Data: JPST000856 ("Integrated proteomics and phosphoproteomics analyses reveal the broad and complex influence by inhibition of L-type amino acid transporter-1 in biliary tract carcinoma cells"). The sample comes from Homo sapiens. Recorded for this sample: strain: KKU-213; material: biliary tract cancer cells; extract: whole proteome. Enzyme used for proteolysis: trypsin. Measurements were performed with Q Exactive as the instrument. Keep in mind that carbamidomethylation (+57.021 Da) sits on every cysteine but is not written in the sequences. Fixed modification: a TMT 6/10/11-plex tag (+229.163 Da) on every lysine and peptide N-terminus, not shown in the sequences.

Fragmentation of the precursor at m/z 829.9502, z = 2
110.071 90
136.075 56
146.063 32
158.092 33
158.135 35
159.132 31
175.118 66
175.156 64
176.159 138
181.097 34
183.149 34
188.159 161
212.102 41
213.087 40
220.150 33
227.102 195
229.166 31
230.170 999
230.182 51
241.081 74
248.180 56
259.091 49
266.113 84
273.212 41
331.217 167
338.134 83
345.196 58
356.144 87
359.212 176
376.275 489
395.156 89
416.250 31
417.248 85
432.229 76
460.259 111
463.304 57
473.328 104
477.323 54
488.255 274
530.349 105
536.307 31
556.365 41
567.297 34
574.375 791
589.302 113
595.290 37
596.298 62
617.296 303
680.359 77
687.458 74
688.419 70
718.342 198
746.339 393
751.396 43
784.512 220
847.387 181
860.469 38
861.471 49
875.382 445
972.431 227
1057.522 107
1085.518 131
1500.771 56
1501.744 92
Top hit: EEEEEPLPTK, probability 0.99
Elemental formula: C67[13C]8H121N13[15N]2O26
Mass error: +2.5 ppm
Explained intensity: 72%
Bond coverage: 9 of 9
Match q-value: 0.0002
Source protein: Anthrax toxin receptor 2 (ANTXR2, P58335)
Taxon: Homo sapiens
Order not fixed by the main ion series: none
Ions assigned:
110.071 90 ?
136.075 56 ?
146.063 32 ?
158.092 33 ?
158.135 35 ?
159.132 31 ?
175.118 66 ?
175.156 64 ?
176.159 138 ?
181.097 34 ?
183.149 34 ?
188.159 161 ?
212.102 41 ?
213.087 40 ?
220.150 33 ?
227.102 195 int EP
229.166 31 ?
230.170 999 intact tag
230.182 51 ?
241.081 74 int EE-H2O
248.180 56 ?
259.091 49 int EE
266.113 84 ?
273.212 41 ?
331.217 167 a(1)
338.134 83 int EEP-H2O
345.196 58 ?
356.144 87 int EEP
359.212 176 b(1)
376.275 489 y(1)
395.156 89 ?
416.250 31 ?
417.248 85 ?
432.229 76 ?
460.259 111 a(2)
463.304 57 ?
473.328 104 ?
477.323 54 y(2)
488.255 274 b(2)
530.349 105 ?
536.307 31 ?
556.365 41 y(3)-H2O
567.297 34 ?
574.375 791 y(3)
589.302 113 a(3)
595.290 37 ?
596.298 62 ?
617.296 303 b(3)
680.359 77 ?
687.458 74 y(4)
688.419 70 ?
718.342 198 a(4)
746.339 393 b(4)
751.396 43 ?
784.512 220 y(5)
847.387 181 a(5)
860.469 38 ?
861.471 49 ?
875.382 445 b(5)
972.431 227 b(6)
1057.522 107 a(7)
1085.518 131 b(7)
1500.771 56 ?
1501.744 92 ?